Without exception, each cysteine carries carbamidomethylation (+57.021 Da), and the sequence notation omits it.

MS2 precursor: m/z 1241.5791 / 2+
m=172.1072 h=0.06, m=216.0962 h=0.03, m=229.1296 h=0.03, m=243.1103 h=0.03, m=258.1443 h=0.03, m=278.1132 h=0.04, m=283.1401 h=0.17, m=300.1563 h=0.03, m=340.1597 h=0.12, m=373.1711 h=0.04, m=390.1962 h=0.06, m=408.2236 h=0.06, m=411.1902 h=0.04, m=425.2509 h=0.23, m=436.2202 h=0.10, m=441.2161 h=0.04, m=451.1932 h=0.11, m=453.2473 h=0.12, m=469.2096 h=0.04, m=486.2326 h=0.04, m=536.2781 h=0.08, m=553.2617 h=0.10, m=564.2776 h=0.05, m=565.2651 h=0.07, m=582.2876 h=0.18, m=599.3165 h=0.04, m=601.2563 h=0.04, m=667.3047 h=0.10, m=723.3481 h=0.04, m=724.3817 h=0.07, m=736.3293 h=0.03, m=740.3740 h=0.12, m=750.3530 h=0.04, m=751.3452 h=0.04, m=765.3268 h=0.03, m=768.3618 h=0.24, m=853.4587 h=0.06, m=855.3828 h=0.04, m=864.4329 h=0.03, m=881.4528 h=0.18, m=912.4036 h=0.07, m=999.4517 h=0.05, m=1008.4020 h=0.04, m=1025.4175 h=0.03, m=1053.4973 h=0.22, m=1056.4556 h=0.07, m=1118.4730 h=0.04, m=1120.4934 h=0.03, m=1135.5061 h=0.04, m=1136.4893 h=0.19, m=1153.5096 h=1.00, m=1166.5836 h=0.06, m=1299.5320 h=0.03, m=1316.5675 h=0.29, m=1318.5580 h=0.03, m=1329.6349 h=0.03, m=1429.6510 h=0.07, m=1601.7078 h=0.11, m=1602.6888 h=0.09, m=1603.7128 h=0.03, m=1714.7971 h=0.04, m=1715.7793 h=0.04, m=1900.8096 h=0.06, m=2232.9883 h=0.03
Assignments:
390.1962,y3+
553.2617,y4+
667.3047,y5+
855.3828,y7+
912.4036,y8+
1056.4556,y10+
1153.5096,y11+
1316.5675,y12+
1429.6510,y13+
1601.7078,y15+
283.1401,b3+
340.1597,b4+
453.2473,b5+
582.2876,b6+
768.3618,b7+
881.4528,b8+
1053.4973,b10+
1166.5836,b11+
1329.6349,b12+
1714.7971,b17+
258.1443,y2-H2O+
373.1711,y3-NH3+
1135.5061,y11-H2O+
1136.4893,y11-NH3+
1299.5320,y12-NH3+
436.2202,b5-NH3+
564.2776,b6-H2O+
565.2651,b6-NH3+
750.3530,b7-H2O+
751.3452,b7-NH3+
864.4329,b8-NH3+
425.2509,a5+
740.3740,a7+
853.4587,a8+
216.0962,int TN
243.1103,int GQG
278.1132,int NY
300.1563,int GLE
486.2326,int GLEW
Plausible peptides:
1. PGQGLEWIGDIYPGSGSTNYNEK	firm
PTMs: none; Bonds covered: 16 of 22; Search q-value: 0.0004; Order not fixed by the main ion series: P1-Q3, G9-D10, G14-S15, N21-K23

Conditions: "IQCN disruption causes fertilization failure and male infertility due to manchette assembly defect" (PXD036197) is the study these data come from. Source species: Mus musculus. Sample conditions: strain: C57BL/6J; material: testis; time: 8 weeks of age; extract: calmodulin immunoprecipitation eluate. The digestion used trypsin. MS used: Q Exactive HF. The software merged each recognised isotope cluster into one peak at charge 1.